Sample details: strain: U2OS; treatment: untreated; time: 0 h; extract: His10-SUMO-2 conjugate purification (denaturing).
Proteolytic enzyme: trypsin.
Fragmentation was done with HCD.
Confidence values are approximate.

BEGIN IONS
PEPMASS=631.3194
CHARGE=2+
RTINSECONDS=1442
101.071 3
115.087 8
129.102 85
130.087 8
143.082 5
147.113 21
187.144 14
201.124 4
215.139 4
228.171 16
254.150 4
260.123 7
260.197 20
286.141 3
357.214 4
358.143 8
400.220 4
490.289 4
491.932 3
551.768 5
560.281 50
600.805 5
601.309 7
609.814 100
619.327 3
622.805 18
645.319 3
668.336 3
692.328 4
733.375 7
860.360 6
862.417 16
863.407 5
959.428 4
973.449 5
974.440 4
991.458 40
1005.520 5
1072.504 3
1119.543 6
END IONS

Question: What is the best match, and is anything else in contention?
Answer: {"[+43.0058]-VKEENETEIK": 0.99}

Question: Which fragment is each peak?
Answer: 147.11: y1; 260.20: y2; 490.29: y4; 619.33: y5; 733.38: y6; 862.42: y7; 991.46: y8; 560.28: y9++; 143.08: b1; 400.22: b3; 129.10: y1-H2O; 130.09: y1-NH3; 973.45: y8-H2O; 974.44: y8-NH3; 551.77: y9-NH3++; 254.15: b2-NH3; 115.09: a1; 622.81: p-NH3++